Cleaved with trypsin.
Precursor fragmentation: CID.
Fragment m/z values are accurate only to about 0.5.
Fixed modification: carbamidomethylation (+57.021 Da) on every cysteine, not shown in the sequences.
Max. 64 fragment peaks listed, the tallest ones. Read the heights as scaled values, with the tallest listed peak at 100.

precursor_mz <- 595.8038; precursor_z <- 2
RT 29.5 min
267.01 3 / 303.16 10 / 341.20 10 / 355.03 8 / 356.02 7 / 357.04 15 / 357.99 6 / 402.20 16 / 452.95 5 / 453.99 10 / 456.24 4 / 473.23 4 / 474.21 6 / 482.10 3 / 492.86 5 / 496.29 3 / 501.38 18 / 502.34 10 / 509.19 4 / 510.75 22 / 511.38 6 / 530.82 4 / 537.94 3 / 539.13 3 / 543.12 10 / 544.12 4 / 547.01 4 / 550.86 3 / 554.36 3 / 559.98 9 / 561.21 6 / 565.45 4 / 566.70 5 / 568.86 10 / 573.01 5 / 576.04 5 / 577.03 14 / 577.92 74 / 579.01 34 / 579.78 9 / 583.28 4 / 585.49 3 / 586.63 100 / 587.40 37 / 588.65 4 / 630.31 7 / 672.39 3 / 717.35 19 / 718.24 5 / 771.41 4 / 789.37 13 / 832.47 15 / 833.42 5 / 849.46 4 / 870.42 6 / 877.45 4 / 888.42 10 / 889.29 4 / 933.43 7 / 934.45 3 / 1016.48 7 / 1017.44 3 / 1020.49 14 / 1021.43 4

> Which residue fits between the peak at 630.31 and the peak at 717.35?
The gap equals 87.04 and corresponds to serine (S), which has a residue mass of 87.03.

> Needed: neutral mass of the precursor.
Using (m/z − 1.00728) × 2, the mass is 1189.593 Da.

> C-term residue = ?
R, that is, arginine.

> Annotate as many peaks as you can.
prec-H2O 2+ 586.63
y9 2+ 510.75
y6 717.35
y4 501.38
y3 402.20
y7 832.47
y9 1020.49
b8 789.37
b9 888.42
y2 303.16
b4-H2O 341.20
b10 1016.48
y8 933.43
y5 630.31
b5 474.21
b9-H2O 870.42
y7 iso1 833.42
y6 iso1 718.24
y9 iso1 1021.43
b9 iso1 889.29
b8-H2O 771.41
b5-H2O 456.24
b10 iso1 1017.44
y8 iso1 934.45

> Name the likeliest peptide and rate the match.
GLSTDSEVVQR 0.99

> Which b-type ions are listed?
b5, b8, b9 and b10.

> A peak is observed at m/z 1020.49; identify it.
m/z 1020.49, ion y9, the last 9 residues (STDSEVVQR), charge 1+.

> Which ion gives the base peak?
m/z 586.63 is labelled prec-H2O 2+, which refers to the whole peptide after loss of water.